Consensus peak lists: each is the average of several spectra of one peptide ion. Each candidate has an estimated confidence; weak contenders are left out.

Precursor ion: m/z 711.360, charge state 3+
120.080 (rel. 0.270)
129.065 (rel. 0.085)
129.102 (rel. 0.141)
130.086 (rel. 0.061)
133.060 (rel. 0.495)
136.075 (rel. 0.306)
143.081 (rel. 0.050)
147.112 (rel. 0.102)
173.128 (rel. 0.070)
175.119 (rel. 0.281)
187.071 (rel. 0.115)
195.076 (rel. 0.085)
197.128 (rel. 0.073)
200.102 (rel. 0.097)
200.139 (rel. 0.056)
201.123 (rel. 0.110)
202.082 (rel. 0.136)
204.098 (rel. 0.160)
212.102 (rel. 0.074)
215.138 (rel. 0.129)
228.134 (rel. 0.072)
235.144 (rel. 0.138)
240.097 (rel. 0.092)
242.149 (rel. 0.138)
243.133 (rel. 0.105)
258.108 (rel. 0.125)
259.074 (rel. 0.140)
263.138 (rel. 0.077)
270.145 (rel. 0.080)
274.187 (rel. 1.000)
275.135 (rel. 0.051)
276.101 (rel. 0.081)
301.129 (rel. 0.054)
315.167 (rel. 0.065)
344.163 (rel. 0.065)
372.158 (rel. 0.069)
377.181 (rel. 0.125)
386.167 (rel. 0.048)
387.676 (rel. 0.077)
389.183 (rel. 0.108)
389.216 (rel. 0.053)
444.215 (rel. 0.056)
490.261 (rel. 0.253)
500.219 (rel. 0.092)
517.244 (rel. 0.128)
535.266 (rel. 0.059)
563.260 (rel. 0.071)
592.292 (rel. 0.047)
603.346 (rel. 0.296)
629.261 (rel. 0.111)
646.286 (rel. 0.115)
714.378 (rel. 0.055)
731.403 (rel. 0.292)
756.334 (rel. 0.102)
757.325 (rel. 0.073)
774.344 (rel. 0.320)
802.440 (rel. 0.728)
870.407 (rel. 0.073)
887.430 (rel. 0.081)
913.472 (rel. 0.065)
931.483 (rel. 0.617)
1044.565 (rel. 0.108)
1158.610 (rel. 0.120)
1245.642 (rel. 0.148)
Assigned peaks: 274.187 [y2]; 802.440 [y7]; 931.483 [y8]; 774.344 [b6]; 603.346 [y5]; 731.403 [y6]; 175.119 [y1]; 490.261 [y4]; 1245.642 [y11]; 259.074 [b2-NH3]; 242.149 [int IQ]; 202.082 [int SN]; 215.138 [int IT]; 517.244 [b4]; 258.108 [int QE]; 1158.610 [y10]; 646.286 [b5]; 629.261 [b5-NH3]; 201.123 [int IS]; 389.183 [b3]; 1044.565 [y9]; 243.133 [int LE]; 756.334 [b6-H2O]; 200.102 [int AQ]; 500.219 [b4-NH3]; 240.097 [int QE-H2O]; 887.430 [b7]; 276.101 [b2]; 212.102 [b2-CH4SO]; 197.128 [int IT-H2O]; 757.325 [b6-NH3]; 870.407 [b7-NH3]; 228.134 [int NL]; 173.128 [int IS-CO]; 372.158 [b3-NH3]; 913.472 [y8-H2O]; 315.167 [int ISN]; 200.139 [int NL-CO]; 444.215 [int SNLE]; 714.378 [y6-NH3]; 389.216 [y3]; 386.167 [int QEQ]
Best candidate: QM(+15.99)IQEQISNLEAQITDVR - 0.99
Share of listed intensity explained: 72%
Bond coverage: 16 of 17
Protein match: Keratin, type I cytoskeletal 9 (KRT9, P35527)
Residues whose order the peaks leave open: Q1-M2

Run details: Source organism: Homo sapiens. The data were collected using HCD fragmentation.